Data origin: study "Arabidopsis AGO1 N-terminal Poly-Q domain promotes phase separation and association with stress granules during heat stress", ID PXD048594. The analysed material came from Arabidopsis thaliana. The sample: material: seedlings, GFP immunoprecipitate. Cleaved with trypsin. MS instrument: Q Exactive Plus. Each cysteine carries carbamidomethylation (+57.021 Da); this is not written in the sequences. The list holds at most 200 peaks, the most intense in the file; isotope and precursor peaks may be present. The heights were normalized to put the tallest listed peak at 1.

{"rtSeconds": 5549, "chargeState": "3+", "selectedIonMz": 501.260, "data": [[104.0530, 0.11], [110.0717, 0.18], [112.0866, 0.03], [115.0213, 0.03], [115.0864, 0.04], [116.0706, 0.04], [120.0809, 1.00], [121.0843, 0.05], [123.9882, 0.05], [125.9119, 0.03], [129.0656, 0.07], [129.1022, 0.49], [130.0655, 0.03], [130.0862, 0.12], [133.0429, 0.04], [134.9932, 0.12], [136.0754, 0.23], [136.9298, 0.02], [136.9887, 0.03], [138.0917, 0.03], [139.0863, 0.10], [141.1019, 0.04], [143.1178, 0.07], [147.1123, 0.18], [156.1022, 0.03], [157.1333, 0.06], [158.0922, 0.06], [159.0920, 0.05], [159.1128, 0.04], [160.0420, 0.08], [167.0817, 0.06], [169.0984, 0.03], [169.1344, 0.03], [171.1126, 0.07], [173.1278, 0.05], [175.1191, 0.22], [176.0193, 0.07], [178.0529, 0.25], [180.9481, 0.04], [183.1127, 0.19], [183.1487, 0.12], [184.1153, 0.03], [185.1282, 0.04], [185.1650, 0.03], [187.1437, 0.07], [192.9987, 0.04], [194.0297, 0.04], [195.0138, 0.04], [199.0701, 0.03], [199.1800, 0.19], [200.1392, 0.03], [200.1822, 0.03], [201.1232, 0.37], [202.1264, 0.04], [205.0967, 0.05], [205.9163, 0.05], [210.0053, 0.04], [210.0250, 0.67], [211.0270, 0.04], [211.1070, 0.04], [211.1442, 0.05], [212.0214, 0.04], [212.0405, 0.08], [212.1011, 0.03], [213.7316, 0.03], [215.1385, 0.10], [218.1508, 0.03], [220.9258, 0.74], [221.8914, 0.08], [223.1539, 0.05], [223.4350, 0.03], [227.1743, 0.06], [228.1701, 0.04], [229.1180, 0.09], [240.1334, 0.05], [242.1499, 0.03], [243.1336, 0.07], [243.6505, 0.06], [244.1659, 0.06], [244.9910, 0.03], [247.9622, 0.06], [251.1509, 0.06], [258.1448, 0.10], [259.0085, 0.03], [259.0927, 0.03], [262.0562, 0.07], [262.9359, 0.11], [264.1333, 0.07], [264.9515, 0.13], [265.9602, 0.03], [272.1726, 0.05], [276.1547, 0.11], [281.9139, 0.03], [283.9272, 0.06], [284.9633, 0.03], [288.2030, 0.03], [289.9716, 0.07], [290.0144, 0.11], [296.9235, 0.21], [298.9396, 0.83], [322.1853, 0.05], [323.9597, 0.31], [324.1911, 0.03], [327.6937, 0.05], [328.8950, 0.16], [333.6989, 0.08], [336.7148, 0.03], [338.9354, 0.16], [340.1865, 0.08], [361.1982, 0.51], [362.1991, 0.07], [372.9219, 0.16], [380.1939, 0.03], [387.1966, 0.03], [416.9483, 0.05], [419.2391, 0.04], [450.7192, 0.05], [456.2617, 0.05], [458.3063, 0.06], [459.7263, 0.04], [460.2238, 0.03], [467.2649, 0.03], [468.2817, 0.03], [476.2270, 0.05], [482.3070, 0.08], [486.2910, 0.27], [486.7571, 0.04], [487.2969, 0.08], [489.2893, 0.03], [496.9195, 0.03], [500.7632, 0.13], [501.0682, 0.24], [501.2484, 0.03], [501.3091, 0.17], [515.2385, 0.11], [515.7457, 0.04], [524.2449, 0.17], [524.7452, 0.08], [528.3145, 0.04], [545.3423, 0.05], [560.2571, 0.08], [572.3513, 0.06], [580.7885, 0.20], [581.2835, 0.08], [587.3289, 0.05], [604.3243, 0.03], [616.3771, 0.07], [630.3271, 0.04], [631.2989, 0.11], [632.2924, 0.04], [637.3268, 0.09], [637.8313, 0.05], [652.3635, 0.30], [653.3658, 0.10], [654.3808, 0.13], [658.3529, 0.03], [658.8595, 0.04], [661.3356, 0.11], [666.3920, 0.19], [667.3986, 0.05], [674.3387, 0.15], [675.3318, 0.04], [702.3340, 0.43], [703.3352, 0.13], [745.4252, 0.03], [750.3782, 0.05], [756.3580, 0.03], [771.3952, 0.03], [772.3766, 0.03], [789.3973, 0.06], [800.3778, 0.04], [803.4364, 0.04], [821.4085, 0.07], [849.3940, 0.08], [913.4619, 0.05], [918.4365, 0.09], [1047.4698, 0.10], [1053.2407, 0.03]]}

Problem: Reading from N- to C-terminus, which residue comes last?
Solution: Arginine [R].

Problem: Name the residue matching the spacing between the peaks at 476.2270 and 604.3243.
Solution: Taking the difference yields 128.0973, in agreement with lysine (K), residue mass 128.0950.

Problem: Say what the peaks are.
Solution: 361.1982 y2, 201.1232 a2, 175.1191 y1, 580.7885 y9^2, 524.2449 y8^2, 515.2385 y8-H2O^2, 661.3356 y5, 1047.4698 y8, 229.1180 b2, 918.4365 y7, 637.3268 y10^2, 524.7452 y8^2 isotope, 362.1991 y2 isotope, 789.3973 y6, 158.0922 y1-NH3, 450.7192 y7-H2O^2, 637.8313 y10^2 isotope, 159.0920 imm W, 476.2270 y3, 211.1070 b2-H2O, 202.1264 a2 isotope, 459.7263 y7^2, 772.3766 y6-NH3, 604.3243 y4, 460.2238 y7^2 isotope, 324.1911 b3-H2O, 771.3952 y6-H2O, 112.0866 imm R-NH3

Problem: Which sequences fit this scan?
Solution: EVLLEEQGKDWR
Est. probability: 0.99
Likely interfering peptide: HIAPPNEEASGLLR/3 at m/z 501.94, with 251.1509 b2, 288.2030 y2, 322.1853 b3, 419.2391 b4, 458.3063 y4, 545.3423 y5, 616.3771 y6